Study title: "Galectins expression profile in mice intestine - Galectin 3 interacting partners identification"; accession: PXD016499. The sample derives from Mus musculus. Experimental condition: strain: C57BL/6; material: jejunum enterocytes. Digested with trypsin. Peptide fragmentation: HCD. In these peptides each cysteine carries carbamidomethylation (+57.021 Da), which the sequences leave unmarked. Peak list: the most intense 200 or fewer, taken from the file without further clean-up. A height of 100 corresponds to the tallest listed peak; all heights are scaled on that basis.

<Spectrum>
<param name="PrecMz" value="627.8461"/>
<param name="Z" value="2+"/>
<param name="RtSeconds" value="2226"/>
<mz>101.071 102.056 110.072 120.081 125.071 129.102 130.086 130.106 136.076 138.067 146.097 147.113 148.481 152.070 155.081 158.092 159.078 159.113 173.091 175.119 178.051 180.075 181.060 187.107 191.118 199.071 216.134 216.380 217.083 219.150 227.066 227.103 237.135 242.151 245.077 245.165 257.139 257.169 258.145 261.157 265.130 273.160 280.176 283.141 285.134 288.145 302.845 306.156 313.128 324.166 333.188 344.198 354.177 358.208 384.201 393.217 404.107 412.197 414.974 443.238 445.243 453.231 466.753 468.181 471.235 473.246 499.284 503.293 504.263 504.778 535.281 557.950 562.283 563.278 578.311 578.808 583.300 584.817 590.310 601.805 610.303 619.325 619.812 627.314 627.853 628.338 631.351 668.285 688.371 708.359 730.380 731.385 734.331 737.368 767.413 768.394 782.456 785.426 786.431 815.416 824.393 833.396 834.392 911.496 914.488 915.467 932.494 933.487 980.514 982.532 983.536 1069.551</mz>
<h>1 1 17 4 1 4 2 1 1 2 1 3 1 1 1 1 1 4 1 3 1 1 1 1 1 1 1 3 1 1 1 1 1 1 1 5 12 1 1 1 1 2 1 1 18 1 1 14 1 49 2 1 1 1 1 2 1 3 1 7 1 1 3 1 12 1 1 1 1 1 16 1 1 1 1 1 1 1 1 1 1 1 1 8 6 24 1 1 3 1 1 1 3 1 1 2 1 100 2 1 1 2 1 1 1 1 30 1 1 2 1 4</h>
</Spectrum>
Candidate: unassigned
Observed mass: 1253.678 Da